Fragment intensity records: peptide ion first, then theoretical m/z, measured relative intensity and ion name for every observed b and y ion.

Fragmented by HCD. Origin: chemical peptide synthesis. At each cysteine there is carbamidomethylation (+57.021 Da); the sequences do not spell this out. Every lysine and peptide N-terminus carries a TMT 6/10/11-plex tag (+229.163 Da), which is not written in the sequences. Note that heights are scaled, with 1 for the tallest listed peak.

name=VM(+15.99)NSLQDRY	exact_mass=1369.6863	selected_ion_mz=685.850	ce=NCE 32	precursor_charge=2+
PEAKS
182.081 -> 0.05 = y1
329.239 -> 0.48 = b1
338.182 -> 1.00 = y2
453.209 -> 0.04 = y3
476.274 -> 0.10 = b2
581.268 -> 0.04 = y4
590.317 -> 0.06 = b3
595.313 -> 0.18 = b8^2+
694.352 -> 0.12 = y5
781.384 -> 0.12 = y6
790.433 -> 0.23 = b5
895.427 -> 0.19 = y7
918.492 -> 0.11 = b6
1033.519 -> 0.29 = b7
1042.462 -> 0.13 = y8
END

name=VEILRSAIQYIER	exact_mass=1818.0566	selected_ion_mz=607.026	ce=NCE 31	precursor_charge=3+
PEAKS
175.119 -> 1.00 = y1
304.162 -> 0.06 = y2
329.239 -> 0.11 = b1
354.687 -> 0.02 = y5^2+
411.229 -> 0.03 = y6^2+
417.246 -> 0.06 = y3
420.779 -> 0.38 = b5^2+
458.281 -> 0.32 = b2
464.295 -> 0.07 = b6^2+
499.813 -> 0.09 = b7^2+
556.355 -> 0.16 = b8^2+
568.315 -> 0.03 = y9^2+
571.365 -> 0.31 = b3
580.309 -> 0.21 = y4
620.385 -> 0.52 = b9^2+
624.857 -> 0.04 = y10^2+
681.399 -> 0.32 = y11^2+
684.449 -> 0.13 = b4
701.916 -> 0.66 = b10^2+
708.367 -> 0.34 = y5
745.920 -> 0.17 = y12^2+
758.458 -> 0.33 = b11^2+
821.452 -> 0.19 = y6
822.980 -> 1.00 = b12^2+
892.489 -> 0.16 = y7
979.521 -> 0.32 = y8
END

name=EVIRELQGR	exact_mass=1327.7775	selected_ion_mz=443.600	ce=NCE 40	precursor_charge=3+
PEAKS
175.119 -> 0.58 = y1
232.140 -> 0.24 = y2
359.213 -> 0.89 = b1
360.199 -> 0.35 = y3
364.237 -> 0.22 = b4^2+
379.717 -> 0.05 = y6^2+
428.758 -> 0.25 = b5^2+
436.259 -> 0.07 = y7^2+
458.281 -> 1.00 = b2
473.283 -> 0.41 = y4
485.300 -> 0.15 = b6^2+
485.793 -> 0.31 = y8^2+
549.329 -> 0.08 = b7^2+
571.365 -> 0.28 = b3
577.840 -> 0.13 = b8^2+
602.326 -> 0.46 = y5
856.509 -> 0.04 = b5
970.579 -> 0.02 = y8
END

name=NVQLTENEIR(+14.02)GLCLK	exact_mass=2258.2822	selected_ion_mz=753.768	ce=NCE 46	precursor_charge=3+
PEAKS
344.213 -> 1.00 = b1
376.276 -> 0.33 = y1
443.282 -> 0.45 = b2
489.360 -> 0.13 = y2
551.852 -> 0.08 = y7^2+
571.340 -> 0.56 = b3
649.390 -> 0.16 = y3
673.395 -> 0.02 = y9^2+
684.424 -> 0.17 = b4
762.474 -> 0.03 = y4
785.472 -> 0.08 = b5
819.496 -> 0.16 = y5
914.514 -> 0.09 = b6
1028.557 -> 0.05 = b7
1157.600 -> 0.04 = b8
END

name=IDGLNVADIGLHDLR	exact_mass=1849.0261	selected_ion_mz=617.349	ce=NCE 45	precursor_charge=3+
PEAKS
175.119 -> 0.30 = y1
270.648 -> 0.14 = y4^2+
288.203 -> 1.00 = y2
327.190 -> 0.01 = y5^2+
343.254 -> 0.17 = b1
355.701 -> 0.03 = y6^2+
403.230 -> 0.11 = y3
458.281 -> 0.49 = b2
515.303 -> 0.97 = b3
540.289 -> 0.11 = y4
628.387 -> 0.58 = b4
653.373 -> 0.04 = y5
710.394 -> 0.26 = y6
724.409 -> 0.01 = b12^2+
742.430 -> 0.97 = b5
823.478 -> 0.17 = y7
841.498 -> 0.06 = b6
912.535 -> 0.02 = b7
938.505 -> 0.10 = y8
1009.543 -> 0.07 = y9
1027.562 -> 0.10 = b8
END